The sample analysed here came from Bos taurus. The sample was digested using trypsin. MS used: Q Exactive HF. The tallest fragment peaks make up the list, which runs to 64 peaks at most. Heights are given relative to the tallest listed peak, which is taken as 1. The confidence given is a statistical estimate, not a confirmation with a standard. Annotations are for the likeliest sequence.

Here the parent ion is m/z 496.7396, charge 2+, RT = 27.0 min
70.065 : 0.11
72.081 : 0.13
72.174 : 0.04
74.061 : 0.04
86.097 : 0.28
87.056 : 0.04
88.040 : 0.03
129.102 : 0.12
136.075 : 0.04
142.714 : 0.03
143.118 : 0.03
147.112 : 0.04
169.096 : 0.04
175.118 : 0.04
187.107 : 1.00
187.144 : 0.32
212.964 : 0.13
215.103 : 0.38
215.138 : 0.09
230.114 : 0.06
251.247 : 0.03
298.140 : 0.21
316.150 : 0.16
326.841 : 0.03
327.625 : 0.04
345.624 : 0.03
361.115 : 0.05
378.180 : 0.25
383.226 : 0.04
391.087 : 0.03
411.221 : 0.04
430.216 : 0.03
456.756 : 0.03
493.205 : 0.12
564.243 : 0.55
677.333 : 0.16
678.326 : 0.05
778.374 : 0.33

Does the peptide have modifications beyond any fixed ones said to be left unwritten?
Yes, the peptide has propionamide on C7.

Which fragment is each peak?
mz,ion
72.081,immonium V
74.061,immonium T
86.097,immonium L/I
88.040,a(1)
129.102,y(1)-H2O
147.112,y(1)
187.107,a(2)
187.144,internal TI-CO
215.103,b(2)
215.138,internal TI
298.140,b(3)-H2O
316.150,b(3)
361.115,internal ADC[Propionamide]
378.180,y(3)
411.221,b(4)-H2O
430.216,y(8)-H2O++
493.205,y(4)
564.243,y(5)
677.333,y(6)
778.374,y(7)

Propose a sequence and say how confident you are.
DVTIADC[Propionamide]GK
Assignment confidence: 99%

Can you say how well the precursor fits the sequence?
The calculated value is m/z 496.7395, and the resulting error is +0.2 ppm.

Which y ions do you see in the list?
y1, y3, y4, y5, y6 and y7.